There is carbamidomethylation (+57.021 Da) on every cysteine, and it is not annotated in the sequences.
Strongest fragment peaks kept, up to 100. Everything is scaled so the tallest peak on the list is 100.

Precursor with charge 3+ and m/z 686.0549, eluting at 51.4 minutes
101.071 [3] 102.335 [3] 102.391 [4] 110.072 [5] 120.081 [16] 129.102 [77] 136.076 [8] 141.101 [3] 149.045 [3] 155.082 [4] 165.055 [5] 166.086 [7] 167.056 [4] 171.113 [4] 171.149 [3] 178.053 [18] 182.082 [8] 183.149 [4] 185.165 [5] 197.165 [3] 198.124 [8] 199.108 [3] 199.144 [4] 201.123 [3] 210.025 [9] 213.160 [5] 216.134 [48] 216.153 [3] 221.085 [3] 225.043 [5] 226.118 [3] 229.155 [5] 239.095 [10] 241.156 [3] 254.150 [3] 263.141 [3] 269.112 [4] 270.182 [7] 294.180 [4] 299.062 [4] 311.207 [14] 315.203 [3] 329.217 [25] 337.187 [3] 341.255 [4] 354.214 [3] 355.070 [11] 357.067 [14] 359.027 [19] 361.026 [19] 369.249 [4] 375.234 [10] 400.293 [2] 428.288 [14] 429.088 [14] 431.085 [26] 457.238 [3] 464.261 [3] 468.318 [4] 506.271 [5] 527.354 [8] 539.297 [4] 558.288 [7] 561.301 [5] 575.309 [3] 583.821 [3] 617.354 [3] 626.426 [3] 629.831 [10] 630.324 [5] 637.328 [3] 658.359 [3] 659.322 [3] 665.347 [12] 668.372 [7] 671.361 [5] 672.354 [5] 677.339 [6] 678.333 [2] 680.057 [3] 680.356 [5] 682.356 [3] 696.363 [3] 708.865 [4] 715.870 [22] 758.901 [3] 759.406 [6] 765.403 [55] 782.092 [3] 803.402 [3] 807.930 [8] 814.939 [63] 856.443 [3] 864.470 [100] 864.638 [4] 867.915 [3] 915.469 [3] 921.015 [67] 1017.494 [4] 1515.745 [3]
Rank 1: SKIVVVTAGVRQQEGESRL
ID confidence: 99%
Calculated mass: 2055.1437 Da | Mass error: -0.4 ppm | Protein match: L-lactate dehydrogenase B chain (LDHB, P07195) | Position in protein: 90-108 | Peptide ends: one end was not made by the enzyme | Order taken from the database: S1-K2, G9-E14, G15-E16, S17-L19
Peak identities: y3 = 375.234, y5 = 561.301, y11^2 = 629.831, y12^2 = 665.347, y13^2 = 715.870, y14^2 = 765.403, y15^2 = 814.939, y16^2 = 864.470, y17^2 = 921.015, b2 = 216.134, b3 = 329.217, b4 = 428.288, b5 = 527.354, b6 = 626.426, b2-H2O = 198.124, b2-NH3 = 199.108, b3-H2O = 311.207, a4 = 400.293, p-H2O^3 = 680.057, int(VV-CO) = 171.149, int(IV-CO) = 185.165, int(VV) = 199.144, int(VT) = 201.123, int(IV) = 213.160, int(KIV) = 341.255, Imm-Q = 101.071

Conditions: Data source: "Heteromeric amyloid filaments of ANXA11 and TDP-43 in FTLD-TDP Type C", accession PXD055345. Taxonomy: Homo sapiens. Experimental condition: material: prefrontal cortex, sarkosyl-insoluble filament extract; clinical group: FTLD-TDP type C; extract: sarkosyl-insoluble, chymotrypsin digest; fraction: 4. Digestion was done with chymotrypsin. Data were collected with HCD fragmentation on Q Exactive Plus.